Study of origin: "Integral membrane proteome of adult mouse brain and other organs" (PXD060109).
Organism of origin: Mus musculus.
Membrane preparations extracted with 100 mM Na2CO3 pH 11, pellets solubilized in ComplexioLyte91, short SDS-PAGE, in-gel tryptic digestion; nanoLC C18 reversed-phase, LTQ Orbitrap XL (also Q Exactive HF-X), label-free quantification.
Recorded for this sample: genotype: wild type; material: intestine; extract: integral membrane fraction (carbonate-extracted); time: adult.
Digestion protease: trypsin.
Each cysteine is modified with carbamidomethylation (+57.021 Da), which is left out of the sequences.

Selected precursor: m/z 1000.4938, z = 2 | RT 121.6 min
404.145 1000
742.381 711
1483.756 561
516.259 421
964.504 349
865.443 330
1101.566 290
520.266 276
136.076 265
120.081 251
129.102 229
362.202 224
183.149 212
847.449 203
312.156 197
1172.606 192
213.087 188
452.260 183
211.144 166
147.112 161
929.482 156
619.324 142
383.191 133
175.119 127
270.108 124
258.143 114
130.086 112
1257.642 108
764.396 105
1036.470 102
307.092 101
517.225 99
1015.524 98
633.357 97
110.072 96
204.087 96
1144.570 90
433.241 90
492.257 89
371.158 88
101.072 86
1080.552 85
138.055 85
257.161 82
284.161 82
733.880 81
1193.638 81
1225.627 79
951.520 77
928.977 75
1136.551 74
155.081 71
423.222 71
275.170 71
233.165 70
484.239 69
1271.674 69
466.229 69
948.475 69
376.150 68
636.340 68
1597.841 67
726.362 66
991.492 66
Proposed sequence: (fo)-DYPLPDVAHVTMLSASQK
Estimated confidence: 90%
PTMs: formylation on the N-terminus
Explained intensity: 72%
Cleavages seen: 16 of 17
Source protein: Cytochrome c oxidase subunit 4 isoform 1, mitochondrial (Cox4i1, P19783)
Protein positions: 43-60
Organism: Mus musculus
Precursor neutral mass: 1998.973 Da
Fragment annotation:
y1: 147.112
y2: 275.170
y3: 362.202
y4: 433.241
y5: 520.266
y6: 633.357
y7: 764.396
y8: 865.443
y9: 964.504
y10: 1101.566
y11: 1172.606
y12: 1271.674
y12^2: 636.340
y14: 1483.756
y14^2: 742.381
y16^2: 847.449
y17^2: 928.977
b2: 307.092
b3: 404.145
b4: 517.225
b9: 1036.470
y1-H2O: 129.102
y1-NH3: 130.086
y2-H2O: 257.161
y2-NH3: 258.143
a3: 376.150
precursor-H2O^2: 991.492
PL-CO internal: 183.149
PL internal: 211.144
PD internal: 213.087
PDV internal: 312.156
PDVA internal: 383.191
PLPD internal: 423.222
Q immonium: 101.072
H immonium: 110.072
Y immonium: 136.076
y17^2 iso1: 929.482